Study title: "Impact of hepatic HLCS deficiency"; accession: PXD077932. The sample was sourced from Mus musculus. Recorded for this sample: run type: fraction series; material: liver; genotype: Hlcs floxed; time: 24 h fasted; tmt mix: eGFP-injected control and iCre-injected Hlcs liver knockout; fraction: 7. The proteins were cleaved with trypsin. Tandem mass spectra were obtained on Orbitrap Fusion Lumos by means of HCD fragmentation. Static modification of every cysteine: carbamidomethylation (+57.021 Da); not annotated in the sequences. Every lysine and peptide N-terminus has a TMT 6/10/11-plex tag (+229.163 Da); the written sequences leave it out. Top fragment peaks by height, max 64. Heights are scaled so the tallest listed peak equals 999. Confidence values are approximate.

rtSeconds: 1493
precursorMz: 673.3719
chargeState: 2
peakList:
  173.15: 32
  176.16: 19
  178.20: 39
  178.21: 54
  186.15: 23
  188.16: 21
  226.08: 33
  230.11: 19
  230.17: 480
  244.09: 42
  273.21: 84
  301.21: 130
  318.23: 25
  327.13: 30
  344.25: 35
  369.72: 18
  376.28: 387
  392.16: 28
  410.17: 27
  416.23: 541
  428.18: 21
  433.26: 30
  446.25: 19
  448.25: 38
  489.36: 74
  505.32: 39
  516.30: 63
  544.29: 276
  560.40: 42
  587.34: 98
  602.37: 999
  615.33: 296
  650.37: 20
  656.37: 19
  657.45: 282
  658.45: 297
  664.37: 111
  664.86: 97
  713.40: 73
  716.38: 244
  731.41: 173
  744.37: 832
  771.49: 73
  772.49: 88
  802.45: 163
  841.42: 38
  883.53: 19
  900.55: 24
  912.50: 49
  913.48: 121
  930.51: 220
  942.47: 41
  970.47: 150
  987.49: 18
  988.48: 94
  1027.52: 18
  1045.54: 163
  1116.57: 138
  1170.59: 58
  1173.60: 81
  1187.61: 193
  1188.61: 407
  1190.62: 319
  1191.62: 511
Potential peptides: {"ADQAEPEK": "99%"}
Calculated mass: 1344.7291 Da
Precursor mass error: +0.1 ppm
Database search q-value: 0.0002
Species: Mus musculus
Measured neutral mass: 1344.729 Da
Peak labels:
376.28 → y1
505.32 → y2
602.37 → y3
731.41 → y4
802.45 → y5
930.51 → y6
1045.54 → y7
301.21 → b1
416.23 → b2
544.29 → b3
615.33 → b4
744.37 → b5
841.42 → b6
970.47 → b7
713.40 → y4-H2O
912.50 → y6-H2O
913.48 → y6-NH3
1027.52 → y7-H2O
273.21 → a1
516.30 → a3
587.34 → a4
716.38 → a5
942.47 → a7
664.37 → p-H2O²⁺
664.86 → p-NH3²⁺
244.09 → int. DQ
230.17 → tag ion